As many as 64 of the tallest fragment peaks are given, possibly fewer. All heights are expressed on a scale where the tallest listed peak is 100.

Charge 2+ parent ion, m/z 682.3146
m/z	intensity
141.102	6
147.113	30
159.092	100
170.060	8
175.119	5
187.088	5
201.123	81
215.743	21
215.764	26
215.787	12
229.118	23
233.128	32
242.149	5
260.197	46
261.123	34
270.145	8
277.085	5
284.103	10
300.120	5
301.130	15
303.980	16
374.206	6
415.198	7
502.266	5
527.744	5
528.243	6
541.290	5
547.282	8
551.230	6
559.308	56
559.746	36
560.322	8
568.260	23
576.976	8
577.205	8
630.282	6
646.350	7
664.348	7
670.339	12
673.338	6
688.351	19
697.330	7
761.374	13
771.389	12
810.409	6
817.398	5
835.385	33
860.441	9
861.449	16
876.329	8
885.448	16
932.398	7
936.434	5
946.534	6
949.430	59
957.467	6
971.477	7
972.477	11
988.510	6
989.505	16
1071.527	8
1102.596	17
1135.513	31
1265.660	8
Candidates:
#1 DIWNM[+15.9949]EPSDIK, probability 99%
Modified residues: oxidation on M5
Formula: C59H90N14O21S
Mass error: +1.5 ppm
Explained intensity: 58%
Bond coverage: 7 of 10
Neutral mass: 1362.615 Da
Residues the ladder does not order: D1-I2, P7-D9
Explained peaks:
141.102	6	n/a
147.113	30	y1
159.092	100	imm. W
170.060	8	n/a
175.119	5	n/a
187.088	5	n/a
201.123	81	a2
215.743	21	n/a
215.764	26	n/a
215.787	12	n/a
229.118	23	b2
233.128	32	n/a
242.149	5	n/a
260.197	46	y2
261.123	34	n/a
270.145	8	n/a
277.085	5	int(M[+15.9949]E)
284.103	10	n/a
300.120	5	int(PSD)
301.130	15	int(WN)
303.980	16	n/a
374.206	6	n/a
415.198	7	b3
502.266	5	n/a
527.744	5	n/a
528.243	6	n/a
541.290	5	n/a
547.282	8	n/a
551.230	6	n/a
559.308	56	y5
559.746	36	y9-NH3++
560.322	8	n/a
568.260	23	y9++
576.976	8	n/a
577.205	8	int(WNM[+15.9949]E)
630.282	6	n/a
646.350	7	n/a
664.348	7	n/a
670.339	12	y6-H2O
673.338	6	n/a
688.351	19	y6
697.330	7	n/a
761.374	13	n/a
771.389	12	y7-CH4SO
810.409	6	n/a
817.398	5	n/a
835.385	33	y7
860.441	9	n/a
861.449	16	n/a
876.329	8	n/a
885.448	16	n/a
932.398	7	y8-NH3
936.434	5	n/a
946.534	6	n/a
949.430	59	y8
957.467	6	n/a
971.477	7	n/a
972.477	11	n/a
988.510	6	n/a
989.505	16	n/a
1071.527	8	n/a
1102.596	17	n/a
1135.513	31	y9
1265.660	8	n/a

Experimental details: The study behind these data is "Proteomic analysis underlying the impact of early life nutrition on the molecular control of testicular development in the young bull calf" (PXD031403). Organism(s): Bos taurus. Sample conditions: material: testes parenchyma. The proteins underwent trypsin digestion. The spectra come from Q Exactive, and fragmentation was by HCD.